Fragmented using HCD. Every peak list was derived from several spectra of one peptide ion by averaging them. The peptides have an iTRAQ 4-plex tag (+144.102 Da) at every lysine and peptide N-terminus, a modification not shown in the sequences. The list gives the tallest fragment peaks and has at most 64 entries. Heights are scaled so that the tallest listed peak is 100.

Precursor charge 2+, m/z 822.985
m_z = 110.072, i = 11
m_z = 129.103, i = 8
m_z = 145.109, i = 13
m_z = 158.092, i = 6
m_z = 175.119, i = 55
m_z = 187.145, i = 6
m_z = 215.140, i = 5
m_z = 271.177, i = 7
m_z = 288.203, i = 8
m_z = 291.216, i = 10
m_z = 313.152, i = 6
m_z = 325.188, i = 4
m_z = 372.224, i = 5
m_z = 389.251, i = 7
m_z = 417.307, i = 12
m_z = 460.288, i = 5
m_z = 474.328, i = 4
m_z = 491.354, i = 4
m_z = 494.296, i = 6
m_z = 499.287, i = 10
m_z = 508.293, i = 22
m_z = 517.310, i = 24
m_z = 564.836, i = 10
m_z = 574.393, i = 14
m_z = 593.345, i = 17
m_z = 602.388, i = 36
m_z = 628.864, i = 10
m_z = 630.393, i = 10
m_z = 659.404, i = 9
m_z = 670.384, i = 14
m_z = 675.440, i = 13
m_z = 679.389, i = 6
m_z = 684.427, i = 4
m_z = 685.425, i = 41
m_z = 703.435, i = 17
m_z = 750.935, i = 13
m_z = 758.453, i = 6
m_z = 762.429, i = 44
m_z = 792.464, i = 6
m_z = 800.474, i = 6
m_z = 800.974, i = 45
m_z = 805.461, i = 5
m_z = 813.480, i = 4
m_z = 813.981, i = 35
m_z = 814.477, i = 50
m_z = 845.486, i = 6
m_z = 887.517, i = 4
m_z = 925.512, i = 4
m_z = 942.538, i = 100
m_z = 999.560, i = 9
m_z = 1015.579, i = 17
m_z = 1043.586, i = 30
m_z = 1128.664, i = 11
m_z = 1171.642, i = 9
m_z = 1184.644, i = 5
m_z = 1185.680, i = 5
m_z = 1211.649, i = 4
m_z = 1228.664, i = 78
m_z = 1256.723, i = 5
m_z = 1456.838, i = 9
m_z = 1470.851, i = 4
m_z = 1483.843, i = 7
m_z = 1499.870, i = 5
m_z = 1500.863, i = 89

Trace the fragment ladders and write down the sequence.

For the precursor at m/z 822.985 in charge state 2+, the neutral mass is 1643.955 Da.

y fragments, read from the C-terminus, starting with one water and one proton (19.018):
y1 175.119: +156.101 = R
y2 288.203: +113.084 = L/I
y3 389.251: +101.048 = T
y4 460.288: +71.037 = A
y5 517.310: +57.022 = G
y6 630.393: +113.083 = L/I
y7 758.453: +128.060 = Q
y8 845.486: +87.033 = S
y9 942.538: +97.052 = P
y10 1043.586: +101.048 = T
y11 1171.642: +128.056 = Q
y12 1228.664: +57.022 = G
Subtract the last y ion from the whole peptide (MH+): 416.30 = K(+144.10) with the terminal +144.10

b series, N-terminal residue first, counted from a proton (1.007):
b1 417.307: +416.300 = K(+144.10) with the terminal +144.10
b2 474.328: +57.021 = G
b3 602.388: +128.060 = Q
b4 703.435: +101.047 = T
b6 887.517: +184.082 = a gap consistent with P + S
b7 1015.579: +128.062 = Q
b8 1128.664: +113.085 = L/I
b9 1185.680: +57.016 = G
b10 1256.723: +71.043 = A
b12 1470.851: +214.128 = a gap consistent with L/I + T
MH+ minus water minus the last b ion: 156.10 = R

KGQTPSQIGATLR, calculated mass 1643.956 Da, is the peptide that was matched. The steps do not tell L from I, so the letters chosen there are not shown by the ladders.

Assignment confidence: secure, 99%
Identified fragments: y9 942.538 | y12 1228.664 | y1 175.119 | parent-NH3 2+ 814.477 | b4-H2O 685.425 | b3 602.388 | parent-H2O 2+ 813.981 | y10 1043.586 | y5 517.310 | b7 2+ 508.293 | b4 703.435 | b7 1015.579 | b9 2+ 593.345 | a3 574.393 | b11-H2O 2+ 670.384 | a4 675.440 | tag ion 145.109 | b1 417.307 | b8 1128.664 | b8 2+ 564.836 | y6 630.393 | b10 2+ 628.864 | y11 1171.642 | y2 288.203 | y2-NH3 271.177 | y3 389.251 | b11 2+ 679.389 | int. PSQ 313.152 | int. TL-CO 187.145 | y8 845.486 | y1-NH3 158.092 | y7 758.453 | b9 1185.680 | y3-NH3 372.224 | int. TL 215.140 | b10 1256.723 | y4 460.288 | b2 474.328 | y9-NH3 925.512 | b12 1470.851 | b6 887.517 | y12-NH3 1211.649